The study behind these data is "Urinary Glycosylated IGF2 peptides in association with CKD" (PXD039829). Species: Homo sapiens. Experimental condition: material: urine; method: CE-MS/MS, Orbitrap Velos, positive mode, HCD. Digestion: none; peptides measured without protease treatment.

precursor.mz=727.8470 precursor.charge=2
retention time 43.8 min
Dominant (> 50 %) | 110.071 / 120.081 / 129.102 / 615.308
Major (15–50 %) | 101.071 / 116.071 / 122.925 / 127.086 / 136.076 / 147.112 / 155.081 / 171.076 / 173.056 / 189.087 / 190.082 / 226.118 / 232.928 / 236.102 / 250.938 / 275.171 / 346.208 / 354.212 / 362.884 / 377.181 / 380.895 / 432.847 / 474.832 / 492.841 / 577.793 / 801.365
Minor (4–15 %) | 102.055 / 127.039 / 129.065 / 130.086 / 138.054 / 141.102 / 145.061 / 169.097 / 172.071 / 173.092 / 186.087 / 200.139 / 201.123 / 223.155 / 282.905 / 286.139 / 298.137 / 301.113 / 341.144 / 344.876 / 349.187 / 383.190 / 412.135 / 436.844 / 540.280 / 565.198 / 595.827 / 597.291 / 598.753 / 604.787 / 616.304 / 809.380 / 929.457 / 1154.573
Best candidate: DGQPGAKGEPGDAGAK, probability 99%
Mods: none
Molecular formula: C59H95N19O24
Monoisotopic mass: 1453.6797 Da
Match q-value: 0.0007
Source protein: Collagen alpha-1(I) chain (COL1A1, P02452)
Measured neutral mass: 1453.679 Da
Residues whose order the peaks leave open: D1-G2, P4-A6, G8-E9, P10-D12, G14-A15
Peak labels: 101.071 [Q immonium], 102.055 [E immonium], 129.102 [y1-H2O+], 130.086 [y1-NH3+], 145.061 [a2+], 147.112 [y1+], 173.056 [b2+], 200.139 [y2-H2O+], 201.123 [y2-NH3+], 226.118 [internal PGA], 275.171 [y3+], 301.113 [b3+], 341.144 [internal GEPG], 346.208 [y4+], 354.212 [internal PGAK], 540.280 [internal PGAKGE], 577.793 [y13++], 597.291 [y7-H2O+], 615.308 [y7+], 801.365 [y9+], 929.457 [y10+], 1154.573 [y13+]